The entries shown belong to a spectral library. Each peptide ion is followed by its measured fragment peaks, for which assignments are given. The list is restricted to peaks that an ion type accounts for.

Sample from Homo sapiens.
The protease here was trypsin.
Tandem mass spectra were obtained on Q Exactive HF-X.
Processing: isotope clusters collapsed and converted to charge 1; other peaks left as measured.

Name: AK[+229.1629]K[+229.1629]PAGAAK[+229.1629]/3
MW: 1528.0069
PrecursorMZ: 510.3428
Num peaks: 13
230.171 100 whole tag
376.277 23 y(1)
393.785 19 b(3)++
429.303 6 b(2)
447.314 7 y(2)
477.829 6 b(5)++
506.340 10 b(6)++
518.350 4 y(3)
541.857 3 b(7)++
550.862 6 y(7)++
575.371 11 y(4)
646.410 9 y(5)
743.462 48 y(6)
Match confidence: firm

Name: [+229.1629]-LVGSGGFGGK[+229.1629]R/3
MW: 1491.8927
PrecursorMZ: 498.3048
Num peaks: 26
112.087 5 imm R-NH3
120.081 34 imm F
158.093 6 y(1)-NH3
175.119 28 y(1)
230.171 65 whole tag
315.260 11 a(1)
343.255 19 b(1)
414.329 2 a(2)
442.323 8 b(2)
454.265 4 y(7)++
515.351 1 y(2)-NH3
568.368 6 b(4)-H2O
572.373 4 y(3)-NH3
625.386 4 b(5)-H2O
629.395 17 y(4)-NH3
643.397 5 b(5)
672.426 2 a(6)
700.421 17 b(6)
776.463 3 y(5)-NH3
847.493 2 b(7)
890.507 2 y(7)-NH3
907.532 3 y(7)
1034.561 4 y(9)-NH3
1051.588 26 y(9)
1150.655 36 y(10)
1492.903 100 precursor
Match confidence: firm